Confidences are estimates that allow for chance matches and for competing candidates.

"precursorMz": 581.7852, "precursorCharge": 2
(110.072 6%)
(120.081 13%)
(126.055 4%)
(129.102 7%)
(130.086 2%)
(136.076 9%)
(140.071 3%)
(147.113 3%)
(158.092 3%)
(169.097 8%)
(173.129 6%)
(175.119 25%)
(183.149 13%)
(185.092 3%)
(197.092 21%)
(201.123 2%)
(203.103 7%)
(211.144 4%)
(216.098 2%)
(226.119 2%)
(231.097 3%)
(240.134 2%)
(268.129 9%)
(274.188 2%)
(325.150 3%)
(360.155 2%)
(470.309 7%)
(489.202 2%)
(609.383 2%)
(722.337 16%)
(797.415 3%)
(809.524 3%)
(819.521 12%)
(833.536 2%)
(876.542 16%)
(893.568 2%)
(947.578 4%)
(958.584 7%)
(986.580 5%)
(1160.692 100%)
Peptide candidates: {"TEPIPFDESK": "probable, 90%"}
Modified residues: none
Precursor error: +0.4 ppm
Explained intensity: 14%
Backbone bonds with an ion: 3 of 9
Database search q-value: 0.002
From protein: Endoplasmic reticulum resident protein 29 (LOC118275131, A0A2H1WVK2)
Residues: 114-123
Observed mass: 1161.556 Da
Peaks accounted for: 147.113 y1, 722.337 y6, 231.097 b2, 129.102 y1-H2O, 130.086 y1-NH3, 203.103 a2, 120.081 immonium F

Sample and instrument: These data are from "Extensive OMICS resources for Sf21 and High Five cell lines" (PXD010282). Species listed for the study: Spodoptera frugiperda and Trichoplusia ni. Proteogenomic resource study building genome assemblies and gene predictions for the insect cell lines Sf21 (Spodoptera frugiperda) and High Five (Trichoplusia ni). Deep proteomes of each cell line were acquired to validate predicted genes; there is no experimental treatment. Digestion of the proteins employed trypsin. Where isotope peaks gave a fragment's charge, it was converted to its singly charged m/z.